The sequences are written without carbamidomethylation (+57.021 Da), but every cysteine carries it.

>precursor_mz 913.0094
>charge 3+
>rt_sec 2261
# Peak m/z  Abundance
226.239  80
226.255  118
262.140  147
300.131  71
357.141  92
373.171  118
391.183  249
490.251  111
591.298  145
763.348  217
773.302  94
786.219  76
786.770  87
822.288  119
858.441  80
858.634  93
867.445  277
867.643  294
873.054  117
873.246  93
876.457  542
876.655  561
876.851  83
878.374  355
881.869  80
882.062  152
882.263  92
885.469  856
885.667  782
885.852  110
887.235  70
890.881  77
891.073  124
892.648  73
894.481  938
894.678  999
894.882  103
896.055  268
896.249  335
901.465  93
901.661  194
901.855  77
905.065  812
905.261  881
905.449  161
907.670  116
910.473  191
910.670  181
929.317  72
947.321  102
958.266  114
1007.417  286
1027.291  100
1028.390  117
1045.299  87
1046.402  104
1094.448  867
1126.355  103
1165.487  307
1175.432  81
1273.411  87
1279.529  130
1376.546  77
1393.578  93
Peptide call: S(ph)ASESEDGDSVEANNASEDGDTVEDK (0.40); SASES(ph)EDGDSVEANNASEDGDTVEDK (0.35); SAS(ph)ESEDGDSVEANNASEDGDTVEDK (0.25)
Localization is not certain.
Neutral mass: 2736.006 Da
Fragment matches for the first candidate: y2+ (262.140), ANN internal (300.131), b4-H3PO4+ (357.141), y3-H2O+ (373.171), y3+ (391.183), y4+ (490.251), y5+ (591.298), y7+ (763.348), b7+ (786.219), y8+ (878.374), y17-NH3++ (881.869), b10-H3PO4+ (947.321), b9+ (958.266), y9+ (1007.417), b10-H2O+ (1027.291), b10+ (1045.299), y10+ (1094.448), b11-H2O+ (1126.355), y11+ (1165.487), b12-H3PO4+ (1175.432), b12+ (1273.411), y12+ (1279.529), y13-NH3+ (1376.546), y13+ (1393.578)

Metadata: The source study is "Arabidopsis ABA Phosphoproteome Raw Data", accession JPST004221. Species sampled: Arabidopsis thaliana. Experimental condition: strain: Col-0; genotype: wild type; material: shoot; treatment: abscisic acid (ABA); dose: 50 µM; time: 90 min; extract: phosphopeptide enrichment (HAMMOC). The proteins were cleaved with trypsin. Mass spectrometer: Q Exactive. Fragmentation method: HCD.